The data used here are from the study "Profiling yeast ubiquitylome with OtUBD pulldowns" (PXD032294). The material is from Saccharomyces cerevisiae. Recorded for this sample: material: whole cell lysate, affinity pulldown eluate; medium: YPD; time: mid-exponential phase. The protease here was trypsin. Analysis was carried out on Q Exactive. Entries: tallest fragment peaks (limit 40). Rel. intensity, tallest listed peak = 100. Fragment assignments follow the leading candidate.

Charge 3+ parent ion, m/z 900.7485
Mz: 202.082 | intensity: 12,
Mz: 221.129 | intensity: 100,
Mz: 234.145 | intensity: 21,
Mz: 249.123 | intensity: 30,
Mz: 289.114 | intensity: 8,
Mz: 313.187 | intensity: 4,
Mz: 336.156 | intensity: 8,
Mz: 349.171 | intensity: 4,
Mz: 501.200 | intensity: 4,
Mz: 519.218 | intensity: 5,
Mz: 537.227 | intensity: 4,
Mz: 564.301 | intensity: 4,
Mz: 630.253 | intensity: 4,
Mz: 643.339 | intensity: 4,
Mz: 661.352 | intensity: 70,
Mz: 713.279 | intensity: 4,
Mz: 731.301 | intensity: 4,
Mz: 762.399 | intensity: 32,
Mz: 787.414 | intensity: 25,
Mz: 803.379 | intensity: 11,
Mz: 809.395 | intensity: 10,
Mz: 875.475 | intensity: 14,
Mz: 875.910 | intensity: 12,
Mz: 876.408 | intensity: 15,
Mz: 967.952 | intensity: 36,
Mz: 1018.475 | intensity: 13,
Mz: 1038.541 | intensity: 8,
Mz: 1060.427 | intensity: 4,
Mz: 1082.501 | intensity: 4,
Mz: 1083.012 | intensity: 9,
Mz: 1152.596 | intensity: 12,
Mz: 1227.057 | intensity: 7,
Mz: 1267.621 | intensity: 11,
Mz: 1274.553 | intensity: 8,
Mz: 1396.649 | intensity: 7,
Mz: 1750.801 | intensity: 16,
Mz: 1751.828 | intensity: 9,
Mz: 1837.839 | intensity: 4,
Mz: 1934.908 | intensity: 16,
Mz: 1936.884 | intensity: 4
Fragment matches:
ion	m/z
int(SN)	202.082
a2	221.129
y2	234.145
b2	249.123
int(SNS)	289.114
int(PSK)	313.187
b3	336.156
y3	349.171
b5-H2O	519.218
b5	537.227
y5	564.301
y6-H2O	643.339
y6	661.352
y7	762.399
y8	875.475
y15++	875.910
y15++ iso1	876.408
y17++	967.952
y18++	1018.475
y9	1038.541
y20++	1082.501
y20++ iso1	1083.012
y10	1152.596
y11	1267.621
y12	1396.649
y15	1750.801
y16	1837.839
y17	1934.908
Proposed peptides:
#1 TFSNSGATPSPEQEDNYLTPSKDSK (0.99)
PTMs: none | Chemical formula: C114H174N30O46 | Monoisotopic mass: 2699.2198 Da | Intensity explained: 84% | Bonds covered: 17 of 24 | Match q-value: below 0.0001 | Source protein: Arrestin-related trafficking adapter 6 (ALY1, P36117) | Location: 243-267 | Species: Saccharomyces cerevisiae | Measured neutral mass: 2699.224 Da | Residues the ladder does not order: T1-F2, N4-S5, G6-A7, P11-Q13, S21-K22, S24-K25